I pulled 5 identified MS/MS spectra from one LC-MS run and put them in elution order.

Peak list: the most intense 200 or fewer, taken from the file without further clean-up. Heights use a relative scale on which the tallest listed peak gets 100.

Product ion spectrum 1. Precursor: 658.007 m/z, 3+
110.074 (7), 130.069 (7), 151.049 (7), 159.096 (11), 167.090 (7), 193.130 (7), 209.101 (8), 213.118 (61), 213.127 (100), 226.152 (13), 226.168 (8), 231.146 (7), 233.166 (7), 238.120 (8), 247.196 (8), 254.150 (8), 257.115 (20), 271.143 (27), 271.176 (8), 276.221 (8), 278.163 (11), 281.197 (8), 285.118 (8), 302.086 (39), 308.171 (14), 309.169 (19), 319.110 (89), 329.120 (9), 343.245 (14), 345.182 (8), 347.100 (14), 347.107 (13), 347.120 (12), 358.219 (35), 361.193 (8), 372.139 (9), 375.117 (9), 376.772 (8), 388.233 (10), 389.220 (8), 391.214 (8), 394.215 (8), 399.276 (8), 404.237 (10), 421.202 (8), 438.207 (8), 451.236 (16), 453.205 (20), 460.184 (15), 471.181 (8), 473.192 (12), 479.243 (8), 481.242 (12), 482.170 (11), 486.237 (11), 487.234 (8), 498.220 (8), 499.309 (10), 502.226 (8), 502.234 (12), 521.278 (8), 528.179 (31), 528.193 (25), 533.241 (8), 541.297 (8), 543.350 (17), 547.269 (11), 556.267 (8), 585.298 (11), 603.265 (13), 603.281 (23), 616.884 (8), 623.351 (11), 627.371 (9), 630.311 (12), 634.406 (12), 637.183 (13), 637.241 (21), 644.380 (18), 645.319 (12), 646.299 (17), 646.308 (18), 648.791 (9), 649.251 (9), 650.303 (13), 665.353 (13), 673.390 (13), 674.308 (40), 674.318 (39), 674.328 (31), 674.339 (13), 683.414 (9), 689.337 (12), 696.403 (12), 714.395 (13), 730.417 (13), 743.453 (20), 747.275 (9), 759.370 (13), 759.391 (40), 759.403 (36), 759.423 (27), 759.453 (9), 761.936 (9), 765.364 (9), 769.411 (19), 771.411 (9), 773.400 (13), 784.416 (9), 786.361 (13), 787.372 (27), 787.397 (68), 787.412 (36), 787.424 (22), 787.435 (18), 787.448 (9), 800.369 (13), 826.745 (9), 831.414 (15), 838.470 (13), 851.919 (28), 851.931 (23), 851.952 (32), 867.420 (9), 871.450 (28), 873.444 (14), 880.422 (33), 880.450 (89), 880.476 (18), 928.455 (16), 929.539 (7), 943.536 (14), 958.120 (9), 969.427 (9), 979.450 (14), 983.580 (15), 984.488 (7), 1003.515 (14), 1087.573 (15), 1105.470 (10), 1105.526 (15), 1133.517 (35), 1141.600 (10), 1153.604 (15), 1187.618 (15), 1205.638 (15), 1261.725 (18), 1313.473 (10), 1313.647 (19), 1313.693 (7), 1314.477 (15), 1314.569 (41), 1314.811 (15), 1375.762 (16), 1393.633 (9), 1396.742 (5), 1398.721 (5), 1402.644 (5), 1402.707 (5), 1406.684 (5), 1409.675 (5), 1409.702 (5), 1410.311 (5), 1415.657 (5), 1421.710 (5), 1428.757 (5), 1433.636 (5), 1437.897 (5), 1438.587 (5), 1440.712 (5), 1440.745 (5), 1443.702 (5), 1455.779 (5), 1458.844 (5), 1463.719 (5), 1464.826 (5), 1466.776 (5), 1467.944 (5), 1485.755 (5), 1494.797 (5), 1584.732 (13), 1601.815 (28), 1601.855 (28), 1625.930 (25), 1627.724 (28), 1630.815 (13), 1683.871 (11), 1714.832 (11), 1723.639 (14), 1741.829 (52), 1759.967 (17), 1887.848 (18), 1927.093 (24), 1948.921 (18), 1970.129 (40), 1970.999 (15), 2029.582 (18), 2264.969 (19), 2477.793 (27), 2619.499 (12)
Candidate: KPEM(+15.99)AALGGGGRLAFETGPP
Match confidence: 0.90
Modifications: oxidation on M4
Calculated mass: 1970.9884 Da
Annotation:
y2+ 213.127
b2+ 226.152
b4+ 502.234
y8+ 831.414
b17++ 851.931
b9+ 871.450
b18++ 880.450
b10+ 928.455
b12+ 1141.600
b16+ 1601.815

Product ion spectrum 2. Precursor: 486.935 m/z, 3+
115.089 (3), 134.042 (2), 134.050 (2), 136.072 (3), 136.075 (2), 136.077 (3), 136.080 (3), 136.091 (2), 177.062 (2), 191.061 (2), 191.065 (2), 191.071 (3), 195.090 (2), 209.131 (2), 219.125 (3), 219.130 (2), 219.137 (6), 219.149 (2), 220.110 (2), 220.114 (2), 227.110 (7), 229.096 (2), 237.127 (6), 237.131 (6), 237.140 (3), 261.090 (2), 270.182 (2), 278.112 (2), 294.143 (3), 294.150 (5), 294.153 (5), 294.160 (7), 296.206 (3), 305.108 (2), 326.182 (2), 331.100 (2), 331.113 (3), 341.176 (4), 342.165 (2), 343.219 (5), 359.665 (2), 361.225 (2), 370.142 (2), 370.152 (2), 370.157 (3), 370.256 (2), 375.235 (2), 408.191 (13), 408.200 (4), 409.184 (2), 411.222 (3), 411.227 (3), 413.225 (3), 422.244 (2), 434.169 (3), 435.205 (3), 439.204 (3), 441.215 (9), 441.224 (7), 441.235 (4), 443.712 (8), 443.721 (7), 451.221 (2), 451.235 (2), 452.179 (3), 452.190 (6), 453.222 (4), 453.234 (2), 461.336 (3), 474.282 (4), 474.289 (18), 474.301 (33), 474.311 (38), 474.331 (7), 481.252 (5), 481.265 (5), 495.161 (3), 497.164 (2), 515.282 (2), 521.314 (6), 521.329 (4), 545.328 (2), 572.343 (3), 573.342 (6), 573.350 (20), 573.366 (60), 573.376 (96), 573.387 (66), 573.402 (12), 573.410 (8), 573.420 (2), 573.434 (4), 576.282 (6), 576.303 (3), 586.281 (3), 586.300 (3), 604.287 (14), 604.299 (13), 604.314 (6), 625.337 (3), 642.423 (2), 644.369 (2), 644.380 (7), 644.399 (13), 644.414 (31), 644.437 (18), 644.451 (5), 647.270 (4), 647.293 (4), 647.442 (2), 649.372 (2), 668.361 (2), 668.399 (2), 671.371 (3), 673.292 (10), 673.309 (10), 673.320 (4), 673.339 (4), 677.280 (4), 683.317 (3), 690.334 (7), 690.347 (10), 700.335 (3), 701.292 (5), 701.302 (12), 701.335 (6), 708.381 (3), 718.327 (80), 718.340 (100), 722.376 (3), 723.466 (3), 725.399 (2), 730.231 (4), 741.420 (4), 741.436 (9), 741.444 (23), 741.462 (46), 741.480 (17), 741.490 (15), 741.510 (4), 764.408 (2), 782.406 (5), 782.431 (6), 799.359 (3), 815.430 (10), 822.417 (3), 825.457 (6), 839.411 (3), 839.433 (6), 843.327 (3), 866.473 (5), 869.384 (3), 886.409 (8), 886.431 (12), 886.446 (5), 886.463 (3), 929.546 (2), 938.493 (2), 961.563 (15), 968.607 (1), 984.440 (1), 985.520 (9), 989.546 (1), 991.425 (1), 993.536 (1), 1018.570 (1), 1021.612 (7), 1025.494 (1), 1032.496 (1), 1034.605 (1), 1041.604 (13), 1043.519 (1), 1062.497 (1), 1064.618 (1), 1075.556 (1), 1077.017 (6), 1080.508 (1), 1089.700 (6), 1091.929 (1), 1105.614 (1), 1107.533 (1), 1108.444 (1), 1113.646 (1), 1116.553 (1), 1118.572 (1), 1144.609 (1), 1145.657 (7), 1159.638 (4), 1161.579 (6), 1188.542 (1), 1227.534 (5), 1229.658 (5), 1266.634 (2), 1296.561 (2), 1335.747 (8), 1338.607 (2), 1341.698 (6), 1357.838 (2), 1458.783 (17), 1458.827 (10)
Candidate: VHGFYNPAVSRIV
Match confidence: 0.99
Modifications: none
Calculated mass: 1457.7779 Da
Annotation:
immonium Y 136.075
b2-H2O+ 219.125
b2+ 237.131
b3+ 294.153
b6++ 359.665
b7++ 408.191
a4+ 413.225
b8-NH3++ 435.205
b4+ 441.224
b8++ 443.712
y4+ 474.301
precursor-NH3+++ 481.252
y5+ 573.376
b5-H2O+ 586.281
b5+ 604.287
y6+ 644.414
a6+ 690.334
b6-NH3+ 701.302
b6+ 718.327
y7+ 741.462
b8-NH3+ 869.384
b8+ 886.431
y9+ 1018.570
b12+ 1341.698
precursor+ 1458.783

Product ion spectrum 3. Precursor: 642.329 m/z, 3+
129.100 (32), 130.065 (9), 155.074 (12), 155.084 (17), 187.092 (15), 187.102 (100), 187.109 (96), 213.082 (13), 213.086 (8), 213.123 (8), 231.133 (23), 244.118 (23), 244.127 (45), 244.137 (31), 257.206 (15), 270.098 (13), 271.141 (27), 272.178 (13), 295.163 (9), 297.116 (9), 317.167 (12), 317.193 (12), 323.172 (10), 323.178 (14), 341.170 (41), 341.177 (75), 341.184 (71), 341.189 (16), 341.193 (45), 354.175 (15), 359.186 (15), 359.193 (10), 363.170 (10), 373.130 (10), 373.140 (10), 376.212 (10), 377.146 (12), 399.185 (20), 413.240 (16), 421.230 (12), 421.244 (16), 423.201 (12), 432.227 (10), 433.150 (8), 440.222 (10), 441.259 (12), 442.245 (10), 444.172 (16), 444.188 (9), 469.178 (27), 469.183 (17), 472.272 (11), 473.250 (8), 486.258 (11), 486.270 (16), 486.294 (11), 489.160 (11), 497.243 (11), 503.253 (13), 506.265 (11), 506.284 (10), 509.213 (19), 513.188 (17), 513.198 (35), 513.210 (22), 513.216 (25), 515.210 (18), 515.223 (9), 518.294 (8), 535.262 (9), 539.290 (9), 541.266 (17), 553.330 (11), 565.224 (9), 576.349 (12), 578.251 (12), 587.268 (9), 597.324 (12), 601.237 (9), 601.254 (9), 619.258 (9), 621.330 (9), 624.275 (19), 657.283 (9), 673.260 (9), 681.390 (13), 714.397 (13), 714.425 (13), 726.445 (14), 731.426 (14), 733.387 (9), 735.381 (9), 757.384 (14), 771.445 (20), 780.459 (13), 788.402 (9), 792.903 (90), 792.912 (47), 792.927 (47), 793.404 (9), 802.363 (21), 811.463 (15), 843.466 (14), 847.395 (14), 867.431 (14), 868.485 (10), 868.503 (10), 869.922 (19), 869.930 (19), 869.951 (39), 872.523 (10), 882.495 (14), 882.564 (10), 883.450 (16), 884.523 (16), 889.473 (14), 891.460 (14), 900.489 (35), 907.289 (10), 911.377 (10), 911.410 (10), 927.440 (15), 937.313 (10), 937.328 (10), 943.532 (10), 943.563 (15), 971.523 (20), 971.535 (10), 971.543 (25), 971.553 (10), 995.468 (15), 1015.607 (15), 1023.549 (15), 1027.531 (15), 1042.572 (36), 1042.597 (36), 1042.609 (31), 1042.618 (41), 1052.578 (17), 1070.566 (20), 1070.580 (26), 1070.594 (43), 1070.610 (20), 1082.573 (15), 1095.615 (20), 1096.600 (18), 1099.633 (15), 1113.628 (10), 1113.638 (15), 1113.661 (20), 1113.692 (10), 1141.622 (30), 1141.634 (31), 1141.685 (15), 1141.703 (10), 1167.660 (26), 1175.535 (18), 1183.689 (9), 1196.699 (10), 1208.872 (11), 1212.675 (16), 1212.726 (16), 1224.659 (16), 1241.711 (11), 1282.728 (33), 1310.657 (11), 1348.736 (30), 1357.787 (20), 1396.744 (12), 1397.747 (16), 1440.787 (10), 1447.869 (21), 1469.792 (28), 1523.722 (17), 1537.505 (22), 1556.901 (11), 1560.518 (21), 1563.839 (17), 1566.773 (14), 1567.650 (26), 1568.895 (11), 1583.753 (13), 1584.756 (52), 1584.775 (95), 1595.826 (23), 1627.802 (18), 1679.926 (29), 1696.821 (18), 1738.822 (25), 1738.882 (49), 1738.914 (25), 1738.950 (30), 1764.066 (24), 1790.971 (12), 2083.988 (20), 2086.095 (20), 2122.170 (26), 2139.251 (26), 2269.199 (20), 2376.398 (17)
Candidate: ARMKLNWAVAAGAEDPGPA
Match confidence: 0.99
Modifications: none
Calculated mass: 1923.9625 Da
Annotation:
y2+ 187.109
y3+ 244.127
internal AAGA 271.141
y4-H2O+ 323.172
b3-H2O+ 341.177
y4+ 341.184
b3+ 359.186
b8++ 486.270
b6+ 714.397
b14++ 735.381
b15++ 792.903
b15++ isotope 793.404
b17++ 869.930
b7-H2O+ 882.495
b7-NH3+ 883.450
b7+ 900.489
a8+ 943.532
b8+ 971.523
a9+ 1042.597
b9-H2O+ 1052.578
b9+ 1070.594
a10+ 1113.638
b10+ 1141.634
b11+ 1212.675
b14+ 1469.792
y16+ 1566.773
b15+ 1584.775
b17+ 1738.882

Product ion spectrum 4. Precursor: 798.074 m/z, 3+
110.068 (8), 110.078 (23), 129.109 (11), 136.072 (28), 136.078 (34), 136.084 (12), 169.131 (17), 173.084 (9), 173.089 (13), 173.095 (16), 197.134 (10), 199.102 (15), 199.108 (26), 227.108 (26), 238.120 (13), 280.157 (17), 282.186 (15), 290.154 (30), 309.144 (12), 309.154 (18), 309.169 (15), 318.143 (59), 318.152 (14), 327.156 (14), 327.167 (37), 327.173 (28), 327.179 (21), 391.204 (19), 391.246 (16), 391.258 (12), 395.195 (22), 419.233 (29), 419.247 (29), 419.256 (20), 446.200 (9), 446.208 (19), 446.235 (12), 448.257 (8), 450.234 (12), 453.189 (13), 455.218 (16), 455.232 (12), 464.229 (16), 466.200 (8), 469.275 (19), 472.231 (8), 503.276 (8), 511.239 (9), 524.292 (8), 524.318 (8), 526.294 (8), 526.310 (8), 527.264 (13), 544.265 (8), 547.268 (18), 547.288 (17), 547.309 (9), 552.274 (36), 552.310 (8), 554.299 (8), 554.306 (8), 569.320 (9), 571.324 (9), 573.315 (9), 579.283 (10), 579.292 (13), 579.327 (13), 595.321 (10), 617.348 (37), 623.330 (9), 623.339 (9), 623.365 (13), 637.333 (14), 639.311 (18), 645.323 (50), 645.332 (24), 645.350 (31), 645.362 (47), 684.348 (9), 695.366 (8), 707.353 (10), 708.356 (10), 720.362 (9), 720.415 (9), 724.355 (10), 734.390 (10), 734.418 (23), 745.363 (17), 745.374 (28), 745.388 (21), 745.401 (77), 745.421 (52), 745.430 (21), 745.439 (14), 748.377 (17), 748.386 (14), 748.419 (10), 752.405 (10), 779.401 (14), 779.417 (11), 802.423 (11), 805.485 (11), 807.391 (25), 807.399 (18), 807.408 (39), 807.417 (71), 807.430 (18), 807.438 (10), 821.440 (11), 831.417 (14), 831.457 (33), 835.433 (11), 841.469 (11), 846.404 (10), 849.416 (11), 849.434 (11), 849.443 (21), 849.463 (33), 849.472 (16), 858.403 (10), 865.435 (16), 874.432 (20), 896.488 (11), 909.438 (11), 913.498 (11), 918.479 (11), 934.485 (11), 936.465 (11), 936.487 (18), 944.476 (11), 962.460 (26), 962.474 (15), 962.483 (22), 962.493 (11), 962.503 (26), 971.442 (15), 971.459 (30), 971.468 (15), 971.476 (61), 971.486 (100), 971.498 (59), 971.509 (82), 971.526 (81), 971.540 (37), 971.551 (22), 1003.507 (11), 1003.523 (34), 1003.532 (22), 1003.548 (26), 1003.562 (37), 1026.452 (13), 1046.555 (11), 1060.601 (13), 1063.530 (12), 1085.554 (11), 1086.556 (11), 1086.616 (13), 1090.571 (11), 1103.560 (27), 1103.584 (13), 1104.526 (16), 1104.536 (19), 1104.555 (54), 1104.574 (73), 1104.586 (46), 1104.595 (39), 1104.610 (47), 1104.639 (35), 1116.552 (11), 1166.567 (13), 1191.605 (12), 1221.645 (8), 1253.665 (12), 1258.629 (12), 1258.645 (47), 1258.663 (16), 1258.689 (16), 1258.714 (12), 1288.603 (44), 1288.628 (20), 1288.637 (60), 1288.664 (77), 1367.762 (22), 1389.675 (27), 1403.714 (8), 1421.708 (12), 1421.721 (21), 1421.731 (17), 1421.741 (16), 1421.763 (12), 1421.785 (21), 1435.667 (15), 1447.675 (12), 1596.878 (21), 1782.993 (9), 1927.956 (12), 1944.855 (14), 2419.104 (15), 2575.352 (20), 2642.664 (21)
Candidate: APSPPPPYPVTPGYPEPALHPGPG
Match confidence: 0.90
Modifications: none
Calculated mass: 2391.1899 Da
Annotation:
immonium Y 136.078
y2+ 173.095
b3-H2O+ 238.120
y4-H2O+ 309.154
y4+ 327.167
b5+ 450.234
y5+ 464.229
b6+ 547.288
y8+ 745.401
b8+ 807.408
y9+ 874.432
y10+ 971.498
b10+ 1003.523
b11-H2O+ 1086.556
y22-H2O++ 1103.560
b11+ 1104.574
y11-H2O+ 1116.552
y12+ 1191.605
b13+ 1258.645
y13+ 1288.628
y14+ 1389.675
b14-H2O+ 1403.714
b14+ 1421.721

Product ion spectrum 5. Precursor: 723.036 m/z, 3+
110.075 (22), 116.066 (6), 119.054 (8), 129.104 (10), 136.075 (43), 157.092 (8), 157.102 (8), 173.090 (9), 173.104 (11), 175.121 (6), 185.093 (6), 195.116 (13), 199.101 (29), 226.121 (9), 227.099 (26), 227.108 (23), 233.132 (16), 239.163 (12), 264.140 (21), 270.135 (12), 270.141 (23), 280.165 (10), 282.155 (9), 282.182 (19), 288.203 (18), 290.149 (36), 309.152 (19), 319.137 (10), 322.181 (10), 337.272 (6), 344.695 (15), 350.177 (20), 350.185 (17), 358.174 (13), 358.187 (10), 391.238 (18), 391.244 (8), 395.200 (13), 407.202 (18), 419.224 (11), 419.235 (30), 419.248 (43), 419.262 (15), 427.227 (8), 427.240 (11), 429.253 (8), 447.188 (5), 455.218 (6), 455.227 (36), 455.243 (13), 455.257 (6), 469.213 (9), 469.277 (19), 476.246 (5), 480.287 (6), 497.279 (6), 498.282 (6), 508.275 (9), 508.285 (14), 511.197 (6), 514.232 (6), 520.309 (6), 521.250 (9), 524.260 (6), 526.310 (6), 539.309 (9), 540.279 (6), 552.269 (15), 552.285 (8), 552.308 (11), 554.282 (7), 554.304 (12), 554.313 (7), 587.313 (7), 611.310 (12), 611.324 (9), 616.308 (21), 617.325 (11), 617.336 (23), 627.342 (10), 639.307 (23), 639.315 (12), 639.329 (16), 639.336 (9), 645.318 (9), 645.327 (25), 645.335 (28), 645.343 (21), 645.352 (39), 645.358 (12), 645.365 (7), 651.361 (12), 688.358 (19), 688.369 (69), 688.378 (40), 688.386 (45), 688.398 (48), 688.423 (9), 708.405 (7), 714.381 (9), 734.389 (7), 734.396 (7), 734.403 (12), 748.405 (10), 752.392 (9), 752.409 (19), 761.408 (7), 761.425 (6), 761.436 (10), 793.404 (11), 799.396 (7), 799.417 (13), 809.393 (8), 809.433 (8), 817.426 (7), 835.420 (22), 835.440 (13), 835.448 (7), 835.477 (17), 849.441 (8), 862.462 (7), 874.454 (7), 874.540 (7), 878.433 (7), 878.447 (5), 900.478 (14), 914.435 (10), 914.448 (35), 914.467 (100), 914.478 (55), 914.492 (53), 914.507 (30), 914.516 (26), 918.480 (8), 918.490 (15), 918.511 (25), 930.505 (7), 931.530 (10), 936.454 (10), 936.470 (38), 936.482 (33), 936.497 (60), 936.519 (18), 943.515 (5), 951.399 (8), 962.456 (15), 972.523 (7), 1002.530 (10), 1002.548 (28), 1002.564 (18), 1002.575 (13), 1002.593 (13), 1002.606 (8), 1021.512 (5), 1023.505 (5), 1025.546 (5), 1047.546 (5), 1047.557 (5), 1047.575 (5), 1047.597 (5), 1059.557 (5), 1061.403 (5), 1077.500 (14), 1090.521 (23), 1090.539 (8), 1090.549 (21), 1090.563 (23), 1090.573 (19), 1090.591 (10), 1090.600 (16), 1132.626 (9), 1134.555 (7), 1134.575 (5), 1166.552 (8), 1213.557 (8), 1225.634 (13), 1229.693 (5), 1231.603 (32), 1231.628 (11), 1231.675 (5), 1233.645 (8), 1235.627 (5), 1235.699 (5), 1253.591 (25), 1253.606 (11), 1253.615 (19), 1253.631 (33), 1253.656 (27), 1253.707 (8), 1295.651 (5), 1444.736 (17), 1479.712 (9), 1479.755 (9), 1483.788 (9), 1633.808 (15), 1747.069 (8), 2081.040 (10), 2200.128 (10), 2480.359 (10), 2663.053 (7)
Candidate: SPPPPYPVTPGYPEPALHPGP
Match confidence: 0.90
Modifications: none
Calculated mass: 2166.0786 Da
Annotation:
immonium Y 136.075
y2+ 173.090
b2+ 185.093
y3+ 270.141
y7++ 344.695
y4+ 407.202
b5+ 476.246
y12++ 616.308
b6+ 639.315
y7+ 688.378
y8-H2O+ 799.417
y8+ 817.426
b8+ 835.440
y9+ 914.478
b9-H2O+ 918.490
b9+ 936.482
b11+ 1090.563
y11+ 1134.555
y12+ 1231.603
b12-H2O+ 1235.627
b12+ 1253.615
b14+ 1479.712

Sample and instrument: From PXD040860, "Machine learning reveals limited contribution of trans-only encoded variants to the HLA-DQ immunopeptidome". The origin of the sample is Homo sapiens. Experimental condition: run type: fraction series; strain: IHW09043; material: HLA-homozygous B lymphoblastoid cells; medium: RPMI with 15% fetal bovine serum and sodium pyruvate; extract: HLA-DQ-bound peptides (SPVL3 antibody affinity eluate); fraction: RP-HPLC fraction 22. There was no protease digestion in this experiment. Instrument used: TripleTOF 5600.